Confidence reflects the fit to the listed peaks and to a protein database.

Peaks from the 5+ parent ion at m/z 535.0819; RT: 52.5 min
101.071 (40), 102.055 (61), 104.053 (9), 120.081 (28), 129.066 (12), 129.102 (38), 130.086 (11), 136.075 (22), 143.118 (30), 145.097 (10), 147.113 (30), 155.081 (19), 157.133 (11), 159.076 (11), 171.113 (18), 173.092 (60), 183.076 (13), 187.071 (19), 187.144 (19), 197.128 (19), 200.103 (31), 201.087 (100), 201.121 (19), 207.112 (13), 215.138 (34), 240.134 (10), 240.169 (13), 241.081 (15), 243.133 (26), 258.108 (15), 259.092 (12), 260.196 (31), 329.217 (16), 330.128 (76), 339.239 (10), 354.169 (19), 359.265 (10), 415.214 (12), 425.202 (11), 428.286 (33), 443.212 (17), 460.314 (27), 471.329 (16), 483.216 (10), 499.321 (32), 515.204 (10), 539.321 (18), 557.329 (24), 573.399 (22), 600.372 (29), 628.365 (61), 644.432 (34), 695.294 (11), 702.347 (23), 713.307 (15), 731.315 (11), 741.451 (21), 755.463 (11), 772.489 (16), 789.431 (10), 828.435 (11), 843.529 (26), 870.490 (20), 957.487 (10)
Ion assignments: y1 +K = 147.113, y2 +L = 260.196, y3 +V = 359.265, y4 +T = 460.314, y5 +L = 573.399, y6 +A = 644.432, y7 +Q = 772.489, y8 +A = 843.529, b6 = 731.315, y1-18 = 129.102, y1-17 = 130.086, y7-17 = 755.463, b2-18 = 240.134, b4-18 = 483.216, b6-18 = 713.307, a1 = 102.055, ADA internal = 258.108, imm Q = 101.071
First choice: EKNEETIADAQEAQTAVAQALTVLK (confidence 0.90)
Mods: none | Explained intensity: 28% | Backbone bonds with an ion: 9 of 24 | Order not shown by the fragments: E1-T6, I7-V17

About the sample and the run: This one is from Prorocentrum donghaiense. Metaproteomic comparison of field-collected cells of the bloom-forming marine dinoflagellate Prorocentrum donghaiense at non-bloom, mid-bloom and late-bloom stages, asking how high biomass growth is sustained under low CO2 and inorganic nutrients. The deposited runs appear to be high-pH fractions of peptide samples. The sample: material: cells (field phytoplankton); setting: coastal sea, dinoflagellate bloom area; extract: tryptic peptides, high-pH reversed-phase fraction. The proteins underwent trypsin digestion. The mass spectrometer used was Q Exactive HF, with HCD as the fragmentation method.